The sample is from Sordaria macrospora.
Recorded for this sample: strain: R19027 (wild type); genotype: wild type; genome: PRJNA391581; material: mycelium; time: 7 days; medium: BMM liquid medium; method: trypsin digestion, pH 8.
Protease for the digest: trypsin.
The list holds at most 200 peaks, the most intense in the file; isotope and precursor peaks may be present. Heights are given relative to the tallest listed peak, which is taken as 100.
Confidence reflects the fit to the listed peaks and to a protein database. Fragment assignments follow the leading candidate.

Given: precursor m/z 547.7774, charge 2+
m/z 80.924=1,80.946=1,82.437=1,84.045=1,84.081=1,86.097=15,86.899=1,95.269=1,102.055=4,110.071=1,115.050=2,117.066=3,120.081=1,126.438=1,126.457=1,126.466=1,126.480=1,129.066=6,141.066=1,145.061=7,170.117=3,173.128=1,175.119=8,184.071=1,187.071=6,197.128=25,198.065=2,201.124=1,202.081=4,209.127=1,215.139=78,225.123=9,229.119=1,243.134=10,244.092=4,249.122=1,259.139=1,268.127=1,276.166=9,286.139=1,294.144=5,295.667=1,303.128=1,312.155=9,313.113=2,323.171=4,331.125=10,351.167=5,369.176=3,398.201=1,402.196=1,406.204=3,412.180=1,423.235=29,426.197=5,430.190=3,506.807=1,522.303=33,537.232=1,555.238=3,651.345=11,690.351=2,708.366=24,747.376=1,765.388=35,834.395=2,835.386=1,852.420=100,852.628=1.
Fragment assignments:
m/z 175.119: y1 +R
m/z 276.166: y2 +T
m/z 423.235: y3 +F
m/z 522.303: y4 +V
m/z 651.345: y5 +E
m/z 708.366: y6 +G
m/z 765.388: y7 +G
m/z 852.420: y8 +S
m/z 243.134: b2 +EI
m/z 259.139: y2-NH3
m/z 406.204: y3-NH3
m/z 690.351: y6-H2O
m/z 747.376: y7-H2O
m/z 835.386: y8-NH3
m/z 225.123: b2-H2O
m/z 312.155: b3-H2O
m/z 369.176: b4-H2O
m/z 426.197: b5-H2O
m/z 555.238: b6-H2O
m/z 102.055: a1
m/z 215.139: a2
m/z 115.050: int. GG
m/z 117.066: int. SG-CO
m/z 145.061: int. SG
m/z 173.128: int. IS-CO
m/z 184.071: int. SGG-H2O
m/z 187.071: int. GE
m/z 201.124: int. IS
m/z 202.081: int. SGG
m/z 229.119: int. EV
m/z 244.092: int. GGE
m/z 249.122: int. FT
m/z 268.127: int. GEV-H2O
m/z 286.139: int. GEV
m/z 331.125: int. SGGE
m/z 84.045: imm E-H2O
m/z 86.097: imm L/I
m/z 120.081: imm F
Best hit: EISGGEVFTR (99%)
Molecular formula: C47H75N13O17; Error: -0.1 ppm; Backbone bonds with an ion: 8 of 9; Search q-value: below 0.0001; From protein: Chromatin remodeling complex subunit (SMACR_09332, A0A8S8ZGI1); Protein positions: 240-249; Measured neutral mass: 1093.540 Da